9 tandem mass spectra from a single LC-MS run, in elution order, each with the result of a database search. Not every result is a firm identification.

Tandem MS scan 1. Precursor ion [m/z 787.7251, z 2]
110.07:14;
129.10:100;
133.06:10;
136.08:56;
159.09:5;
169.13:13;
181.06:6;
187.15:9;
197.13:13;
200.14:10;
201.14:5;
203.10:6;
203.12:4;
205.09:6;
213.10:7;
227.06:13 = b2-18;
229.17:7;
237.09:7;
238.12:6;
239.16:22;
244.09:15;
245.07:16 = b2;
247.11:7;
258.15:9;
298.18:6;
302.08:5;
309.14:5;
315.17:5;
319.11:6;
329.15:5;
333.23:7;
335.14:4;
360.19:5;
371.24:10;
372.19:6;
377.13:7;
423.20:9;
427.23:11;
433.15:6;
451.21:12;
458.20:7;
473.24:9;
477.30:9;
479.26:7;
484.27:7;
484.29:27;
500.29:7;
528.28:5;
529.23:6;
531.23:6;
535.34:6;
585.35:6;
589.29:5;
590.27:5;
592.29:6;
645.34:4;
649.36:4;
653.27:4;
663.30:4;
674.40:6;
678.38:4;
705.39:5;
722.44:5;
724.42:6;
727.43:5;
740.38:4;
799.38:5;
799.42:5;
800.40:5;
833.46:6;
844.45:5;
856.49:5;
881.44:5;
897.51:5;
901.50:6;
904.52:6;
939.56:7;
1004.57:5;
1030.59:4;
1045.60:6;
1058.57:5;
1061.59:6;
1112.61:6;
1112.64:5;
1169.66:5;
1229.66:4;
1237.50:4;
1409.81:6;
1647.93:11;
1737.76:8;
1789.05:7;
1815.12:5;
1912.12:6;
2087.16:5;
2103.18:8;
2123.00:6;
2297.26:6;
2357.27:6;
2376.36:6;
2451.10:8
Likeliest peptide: EDDDEDDDDDDFD, low

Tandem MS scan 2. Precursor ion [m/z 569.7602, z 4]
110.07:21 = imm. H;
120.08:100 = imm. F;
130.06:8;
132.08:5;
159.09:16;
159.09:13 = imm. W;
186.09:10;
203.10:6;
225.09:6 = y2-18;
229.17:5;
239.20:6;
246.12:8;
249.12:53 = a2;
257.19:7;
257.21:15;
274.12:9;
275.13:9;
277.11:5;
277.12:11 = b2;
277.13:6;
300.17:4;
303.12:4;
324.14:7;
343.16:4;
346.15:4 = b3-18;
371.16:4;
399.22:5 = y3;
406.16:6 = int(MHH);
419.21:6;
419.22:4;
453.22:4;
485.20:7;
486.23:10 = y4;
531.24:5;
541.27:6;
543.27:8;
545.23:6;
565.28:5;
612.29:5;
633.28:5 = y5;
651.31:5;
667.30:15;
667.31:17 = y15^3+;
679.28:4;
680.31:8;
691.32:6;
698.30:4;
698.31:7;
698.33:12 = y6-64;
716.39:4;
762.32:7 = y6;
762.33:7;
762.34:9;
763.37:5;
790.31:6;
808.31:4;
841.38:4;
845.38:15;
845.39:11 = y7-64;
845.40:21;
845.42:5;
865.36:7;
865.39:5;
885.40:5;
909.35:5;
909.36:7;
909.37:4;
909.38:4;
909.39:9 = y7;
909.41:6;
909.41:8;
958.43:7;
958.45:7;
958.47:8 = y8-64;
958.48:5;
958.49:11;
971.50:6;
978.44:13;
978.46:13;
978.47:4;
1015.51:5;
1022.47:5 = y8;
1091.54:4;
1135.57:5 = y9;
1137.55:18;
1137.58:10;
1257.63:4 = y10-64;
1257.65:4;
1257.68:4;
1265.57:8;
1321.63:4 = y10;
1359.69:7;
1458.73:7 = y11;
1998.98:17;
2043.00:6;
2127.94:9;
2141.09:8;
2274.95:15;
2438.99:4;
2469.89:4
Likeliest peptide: FESWMHHWLLFEM[+15.9949]SRHS, high
Molecular formula: C105H142N28O26S2
Backbone bonds with an ion: 10 of 16
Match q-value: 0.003
Residues the ladder does not order: F1-E2, S3-H6, R15-S17

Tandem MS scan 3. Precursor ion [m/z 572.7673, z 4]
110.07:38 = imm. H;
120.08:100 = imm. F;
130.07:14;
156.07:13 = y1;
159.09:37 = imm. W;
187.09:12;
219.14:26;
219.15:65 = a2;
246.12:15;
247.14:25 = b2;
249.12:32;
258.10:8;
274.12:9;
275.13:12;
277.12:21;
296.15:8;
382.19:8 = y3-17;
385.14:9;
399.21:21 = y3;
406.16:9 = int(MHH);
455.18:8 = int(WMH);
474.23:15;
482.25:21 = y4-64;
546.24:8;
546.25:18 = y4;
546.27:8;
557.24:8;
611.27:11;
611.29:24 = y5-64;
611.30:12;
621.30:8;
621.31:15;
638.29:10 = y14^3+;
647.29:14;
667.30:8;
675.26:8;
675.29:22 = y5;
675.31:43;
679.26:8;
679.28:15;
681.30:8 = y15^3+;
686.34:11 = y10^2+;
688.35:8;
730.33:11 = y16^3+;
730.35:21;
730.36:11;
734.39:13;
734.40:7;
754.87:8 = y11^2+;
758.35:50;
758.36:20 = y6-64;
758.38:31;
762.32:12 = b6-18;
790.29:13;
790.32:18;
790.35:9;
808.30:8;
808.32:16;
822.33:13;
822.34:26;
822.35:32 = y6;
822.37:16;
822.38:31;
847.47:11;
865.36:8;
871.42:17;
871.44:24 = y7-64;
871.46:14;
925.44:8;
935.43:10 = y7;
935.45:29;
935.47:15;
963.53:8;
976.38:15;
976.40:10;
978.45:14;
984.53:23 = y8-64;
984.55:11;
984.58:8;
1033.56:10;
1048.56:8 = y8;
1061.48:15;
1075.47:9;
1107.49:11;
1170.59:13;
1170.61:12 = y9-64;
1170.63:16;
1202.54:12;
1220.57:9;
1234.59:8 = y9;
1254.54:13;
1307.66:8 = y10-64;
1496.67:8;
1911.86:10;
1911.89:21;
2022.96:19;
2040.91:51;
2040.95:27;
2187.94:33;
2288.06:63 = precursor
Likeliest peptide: VFESWMHHWLLFEM[+15.9949]SRH, high
Molecular formula: C107H146N28O25S2
Backbone bonds with an ion: 13 of 16
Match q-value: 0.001
Residues the ladder does not order: S4-M6, S15-R16

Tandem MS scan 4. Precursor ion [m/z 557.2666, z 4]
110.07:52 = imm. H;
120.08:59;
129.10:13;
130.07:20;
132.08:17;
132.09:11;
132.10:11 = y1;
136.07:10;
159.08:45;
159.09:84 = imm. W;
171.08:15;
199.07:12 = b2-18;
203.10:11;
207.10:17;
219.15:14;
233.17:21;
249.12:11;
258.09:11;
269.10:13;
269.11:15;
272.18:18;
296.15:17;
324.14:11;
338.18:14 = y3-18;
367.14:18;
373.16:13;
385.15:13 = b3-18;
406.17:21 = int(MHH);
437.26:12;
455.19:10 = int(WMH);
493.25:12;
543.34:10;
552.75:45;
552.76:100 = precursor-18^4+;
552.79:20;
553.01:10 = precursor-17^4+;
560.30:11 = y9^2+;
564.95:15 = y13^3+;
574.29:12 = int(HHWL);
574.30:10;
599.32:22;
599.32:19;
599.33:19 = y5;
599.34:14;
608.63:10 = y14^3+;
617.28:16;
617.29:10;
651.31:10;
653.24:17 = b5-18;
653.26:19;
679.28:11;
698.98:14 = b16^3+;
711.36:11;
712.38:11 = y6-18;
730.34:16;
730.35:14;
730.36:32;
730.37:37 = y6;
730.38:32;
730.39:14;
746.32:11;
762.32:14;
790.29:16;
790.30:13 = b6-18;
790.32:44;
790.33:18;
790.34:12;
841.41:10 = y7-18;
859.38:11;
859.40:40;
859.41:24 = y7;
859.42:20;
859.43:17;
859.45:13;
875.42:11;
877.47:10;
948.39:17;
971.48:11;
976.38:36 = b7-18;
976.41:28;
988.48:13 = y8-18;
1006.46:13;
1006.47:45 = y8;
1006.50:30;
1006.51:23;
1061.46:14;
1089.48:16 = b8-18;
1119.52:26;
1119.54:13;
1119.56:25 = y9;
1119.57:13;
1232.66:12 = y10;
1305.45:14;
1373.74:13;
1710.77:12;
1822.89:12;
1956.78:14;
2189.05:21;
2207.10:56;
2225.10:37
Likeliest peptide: ESWMHHWLLFEMSRHSL, high
Molecular formula: C102H144N28O25S2
Backbone bonds with an ion: 9 of 16
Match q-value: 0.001
Residues the ladder does not order: E1-W3, H5-W7, S13-S16

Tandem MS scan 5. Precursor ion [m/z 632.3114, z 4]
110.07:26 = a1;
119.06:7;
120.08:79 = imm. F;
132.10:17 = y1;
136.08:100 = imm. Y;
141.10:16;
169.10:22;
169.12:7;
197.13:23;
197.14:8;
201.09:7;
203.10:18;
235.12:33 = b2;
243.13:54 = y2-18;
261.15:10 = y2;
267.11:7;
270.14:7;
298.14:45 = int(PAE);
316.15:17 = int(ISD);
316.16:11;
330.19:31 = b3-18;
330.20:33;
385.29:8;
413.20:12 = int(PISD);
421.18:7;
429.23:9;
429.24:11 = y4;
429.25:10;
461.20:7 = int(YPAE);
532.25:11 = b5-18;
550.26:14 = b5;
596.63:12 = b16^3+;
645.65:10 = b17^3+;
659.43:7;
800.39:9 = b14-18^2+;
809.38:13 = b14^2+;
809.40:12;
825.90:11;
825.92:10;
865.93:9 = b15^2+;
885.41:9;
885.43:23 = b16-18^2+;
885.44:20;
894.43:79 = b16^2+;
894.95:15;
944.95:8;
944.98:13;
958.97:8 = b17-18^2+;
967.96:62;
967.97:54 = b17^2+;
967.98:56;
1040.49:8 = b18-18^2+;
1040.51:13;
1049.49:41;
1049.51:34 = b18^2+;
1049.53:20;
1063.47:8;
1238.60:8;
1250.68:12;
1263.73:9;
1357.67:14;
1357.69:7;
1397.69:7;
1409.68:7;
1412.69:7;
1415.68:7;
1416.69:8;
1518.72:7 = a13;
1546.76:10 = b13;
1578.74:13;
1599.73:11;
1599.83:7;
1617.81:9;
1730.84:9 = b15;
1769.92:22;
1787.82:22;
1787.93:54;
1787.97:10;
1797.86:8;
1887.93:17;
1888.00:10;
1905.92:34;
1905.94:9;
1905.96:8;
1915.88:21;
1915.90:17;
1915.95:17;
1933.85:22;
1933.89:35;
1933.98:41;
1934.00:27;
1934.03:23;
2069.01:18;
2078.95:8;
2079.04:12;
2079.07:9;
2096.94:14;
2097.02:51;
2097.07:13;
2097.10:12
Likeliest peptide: HPISDHEATLRCWALGFYPAEI, low; alternatively HPLSDHEATLRCWALGFYPAEI, low
Leucine and isoleucine cannot be told apart here.

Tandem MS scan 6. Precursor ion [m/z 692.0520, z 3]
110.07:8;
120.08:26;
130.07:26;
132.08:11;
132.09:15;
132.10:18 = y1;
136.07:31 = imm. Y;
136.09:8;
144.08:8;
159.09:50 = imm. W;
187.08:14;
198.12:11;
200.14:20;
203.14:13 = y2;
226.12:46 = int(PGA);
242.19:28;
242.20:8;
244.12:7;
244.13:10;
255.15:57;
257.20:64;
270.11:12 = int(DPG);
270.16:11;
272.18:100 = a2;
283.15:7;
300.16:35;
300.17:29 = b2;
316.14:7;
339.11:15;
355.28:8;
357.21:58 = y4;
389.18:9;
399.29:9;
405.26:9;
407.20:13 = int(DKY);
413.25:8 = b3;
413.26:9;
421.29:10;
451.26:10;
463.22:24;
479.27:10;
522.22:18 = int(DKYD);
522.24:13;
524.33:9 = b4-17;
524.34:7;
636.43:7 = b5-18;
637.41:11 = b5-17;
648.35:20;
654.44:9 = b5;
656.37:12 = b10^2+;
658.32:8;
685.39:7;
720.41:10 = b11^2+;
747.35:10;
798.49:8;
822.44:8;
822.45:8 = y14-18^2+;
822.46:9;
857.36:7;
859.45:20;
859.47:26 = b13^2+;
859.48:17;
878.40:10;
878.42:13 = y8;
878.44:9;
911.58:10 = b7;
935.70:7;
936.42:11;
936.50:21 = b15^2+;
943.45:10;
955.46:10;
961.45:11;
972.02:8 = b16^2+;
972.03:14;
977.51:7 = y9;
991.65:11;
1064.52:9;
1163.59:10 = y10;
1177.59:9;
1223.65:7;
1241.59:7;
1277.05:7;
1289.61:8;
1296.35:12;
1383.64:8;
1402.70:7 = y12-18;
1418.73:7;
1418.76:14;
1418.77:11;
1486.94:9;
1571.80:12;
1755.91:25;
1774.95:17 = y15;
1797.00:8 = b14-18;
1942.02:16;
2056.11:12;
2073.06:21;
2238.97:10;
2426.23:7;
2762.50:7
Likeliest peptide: WLIKIKEWVDKYDPGAL, high
Molecular formula: C101H152N22O25
Backbone bonds with an ion: 11 of 16
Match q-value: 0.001
Residues the ladder does not order: W1-L2, K4-I5, K6-E7, Y12-D13, P14-G15

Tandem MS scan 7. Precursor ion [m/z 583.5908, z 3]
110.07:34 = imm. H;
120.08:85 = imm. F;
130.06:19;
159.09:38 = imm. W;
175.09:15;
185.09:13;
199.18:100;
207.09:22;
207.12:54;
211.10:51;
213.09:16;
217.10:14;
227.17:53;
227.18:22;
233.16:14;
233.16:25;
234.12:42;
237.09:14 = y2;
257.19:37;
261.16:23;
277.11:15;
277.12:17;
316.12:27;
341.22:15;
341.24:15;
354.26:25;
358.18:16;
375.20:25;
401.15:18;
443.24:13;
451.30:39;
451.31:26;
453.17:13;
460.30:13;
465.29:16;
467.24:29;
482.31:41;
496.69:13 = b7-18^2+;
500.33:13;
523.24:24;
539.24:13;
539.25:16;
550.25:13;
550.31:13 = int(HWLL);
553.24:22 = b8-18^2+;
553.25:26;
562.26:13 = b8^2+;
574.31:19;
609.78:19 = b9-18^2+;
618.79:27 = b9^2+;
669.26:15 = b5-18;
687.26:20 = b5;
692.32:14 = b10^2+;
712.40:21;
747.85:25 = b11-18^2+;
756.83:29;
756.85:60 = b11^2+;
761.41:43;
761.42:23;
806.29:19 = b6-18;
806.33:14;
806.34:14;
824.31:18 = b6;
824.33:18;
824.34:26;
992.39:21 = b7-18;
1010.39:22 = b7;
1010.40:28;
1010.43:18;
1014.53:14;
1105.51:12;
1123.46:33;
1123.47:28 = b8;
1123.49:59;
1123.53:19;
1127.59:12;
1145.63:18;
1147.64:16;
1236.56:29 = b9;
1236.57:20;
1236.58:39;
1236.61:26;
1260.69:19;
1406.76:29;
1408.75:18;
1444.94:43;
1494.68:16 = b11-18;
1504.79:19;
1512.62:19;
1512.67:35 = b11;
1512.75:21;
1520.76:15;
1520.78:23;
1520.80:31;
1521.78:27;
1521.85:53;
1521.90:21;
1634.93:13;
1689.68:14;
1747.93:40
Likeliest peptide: ESWM[+15.9949]HHWLLFEMS, fairly high
Molecular formula: C81H109N19O21S2
Backbone bonds with an ion: 7 of 12
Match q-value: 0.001
Residues the ladder does not order: E1-H5, M12-S13

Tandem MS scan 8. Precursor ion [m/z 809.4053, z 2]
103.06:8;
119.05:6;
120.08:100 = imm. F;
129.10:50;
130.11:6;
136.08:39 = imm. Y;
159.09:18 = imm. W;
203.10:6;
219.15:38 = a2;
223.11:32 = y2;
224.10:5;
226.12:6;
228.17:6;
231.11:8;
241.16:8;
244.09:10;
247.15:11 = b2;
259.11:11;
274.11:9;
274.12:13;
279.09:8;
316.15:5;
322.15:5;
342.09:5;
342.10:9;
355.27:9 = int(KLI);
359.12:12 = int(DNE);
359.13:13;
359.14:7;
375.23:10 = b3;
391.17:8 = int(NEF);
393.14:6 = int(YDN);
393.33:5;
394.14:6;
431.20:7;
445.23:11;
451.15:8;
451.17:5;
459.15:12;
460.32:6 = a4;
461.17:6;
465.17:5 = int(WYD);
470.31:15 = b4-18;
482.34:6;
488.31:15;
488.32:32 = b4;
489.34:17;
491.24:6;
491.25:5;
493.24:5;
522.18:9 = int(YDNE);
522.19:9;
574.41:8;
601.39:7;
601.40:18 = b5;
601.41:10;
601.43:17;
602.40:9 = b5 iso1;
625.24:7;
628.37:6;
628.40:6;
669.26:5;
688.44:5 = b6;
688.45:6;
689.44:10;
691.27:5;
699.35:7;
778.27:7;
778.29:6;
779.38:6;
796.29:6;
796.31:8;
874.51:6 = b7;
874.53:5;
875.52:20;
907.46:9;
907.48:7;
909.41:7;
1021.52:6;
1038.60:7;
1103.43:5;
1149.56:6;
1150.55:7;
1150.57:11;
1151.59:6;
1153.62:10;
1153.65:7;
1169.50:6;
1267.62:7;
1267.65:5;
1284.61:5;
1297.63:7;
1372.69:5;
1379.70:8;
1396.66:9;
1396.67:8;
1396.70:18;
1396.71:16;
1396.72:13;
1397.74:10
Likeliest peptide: FVKLISWYDNEFG, high
Molecular formula: C79H108N16O21
Backbone bonds with an ion: 7 of 12
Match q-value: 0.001
Residues the ladder does not order: F1-V2, Y8-E11, F12-G13

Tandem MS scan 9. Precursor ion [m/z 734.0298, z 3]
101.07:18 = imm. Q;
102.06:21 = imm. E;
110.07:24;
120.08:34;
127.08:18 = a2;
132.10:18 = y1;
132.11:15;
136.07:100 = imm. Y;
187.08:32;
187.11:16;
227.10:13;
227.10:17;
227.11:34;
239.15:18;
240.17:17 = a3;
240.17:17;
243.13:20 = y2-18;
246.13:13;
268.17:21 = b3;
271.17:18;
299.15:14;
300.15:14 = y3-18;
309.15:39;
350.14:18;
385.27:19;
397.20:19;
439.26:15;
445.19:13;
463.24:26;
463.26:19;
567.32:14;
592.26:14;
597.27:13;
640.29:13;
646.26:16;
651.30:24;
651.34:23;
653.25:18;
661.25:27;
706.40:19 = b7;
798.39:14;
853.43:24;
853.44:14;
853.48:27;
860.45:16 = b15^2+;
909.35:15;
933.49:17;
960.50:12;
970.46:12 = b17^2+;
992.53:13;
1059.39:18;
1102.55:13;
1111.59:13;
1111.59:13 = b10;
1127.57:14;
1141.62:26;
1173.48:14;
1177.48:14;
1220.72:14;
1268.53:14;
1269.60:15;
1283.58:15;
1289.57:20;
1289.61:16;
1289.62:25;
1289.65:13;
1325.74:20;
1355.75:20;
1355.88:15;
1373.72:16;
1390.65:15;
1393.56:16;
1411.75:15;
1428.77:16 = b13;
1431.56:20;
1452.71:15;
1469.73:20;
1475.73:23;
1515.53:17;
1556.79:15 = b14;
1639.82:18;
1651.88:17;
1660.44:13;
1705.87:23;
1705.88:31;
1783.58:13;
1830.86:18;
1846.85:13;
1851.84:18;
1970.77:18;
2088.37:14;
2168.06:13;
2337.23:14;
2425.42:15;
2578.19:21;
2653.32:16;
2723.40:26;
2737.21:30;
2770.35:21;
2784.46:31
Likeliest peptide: GPIPEVLKNYMDAQYYGEI, fairly high
Molecular formula: C101H150N22O31S
Backbone bonds with an ion: 8 of 18
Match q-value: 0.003
Residues the ladder does not order: G1-I3, P4-L7, K8-Y10, M11-A13, Y16-G17

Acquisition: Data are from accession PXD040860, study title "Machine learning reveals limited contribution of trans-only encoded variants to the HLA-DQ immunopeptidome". In terms of species, the sample is from Homo sapiens. The sample: run type: fraction series; strain: IHW09004; material: HLA-homozygous B lymphoblastoid cells; medium: RPMI with 15% fetal bovine serum and sodium pyruvate; extract: HLA-DQ-bound peptides (SPVL3 antibody affinity eluate); fraction: RP-HPLC fraction 26. The peptides went into the measurement without being digested by a protease. The peptides were measured on TripleTOF 5600.